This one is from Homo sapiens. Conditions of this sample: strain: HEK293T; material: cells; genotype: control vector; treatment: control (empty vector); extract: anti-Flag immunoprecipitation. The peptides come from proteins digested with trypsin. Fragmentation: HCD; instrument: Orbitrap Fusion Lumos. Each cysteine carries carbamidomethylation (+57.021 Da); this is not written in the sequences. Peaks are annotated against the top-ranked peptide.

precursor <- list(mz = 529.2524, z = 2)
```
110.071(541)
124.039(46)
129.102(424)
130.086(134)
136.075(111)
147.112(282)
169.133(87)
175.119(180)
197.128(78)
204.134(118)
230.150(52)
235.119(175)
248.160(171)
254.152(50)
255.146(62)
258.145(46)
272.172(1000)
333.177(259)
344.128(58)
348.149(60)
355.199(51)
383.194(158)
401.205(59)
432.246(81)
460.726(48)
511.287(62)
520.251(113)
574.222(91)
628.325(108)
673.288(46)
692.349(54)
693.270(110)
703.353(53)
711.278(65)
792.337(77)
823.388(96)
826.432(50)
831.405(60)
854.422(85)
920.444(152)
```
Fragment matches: imm(H) 110.071 | y1-H2O 129.102 | y1 147.112 | b2 235.119 | y2 248.160 | y8 920.444 | y1-NH3 130.086 | prec-H2O^2 520.251 | b6-H2O 693.270 | y7 823.388 | int. PMDTE 574.222 | b7-H2O 792.337 | b6 711.278 | b3-H2O 348.149 | int. PMD 344.128 | y6 692.349 | y2-H2O 230.150 | y8^2 460.726 | int. PMDTEV 673.288
Peptide: HPMDTEVTK, secure
PTMs: none
Formula: C44H72N12O16S
Intensity explained: 50%
Backbone bonds with an ion: 6 of 8
Protein match: AP-2 complex subunit alpha-2 (AP2A2, O94973)
Taxon: Homo sapiens
Precursor neutral mass: 1056.490 Da
Residues the ladder does not order: D4-E6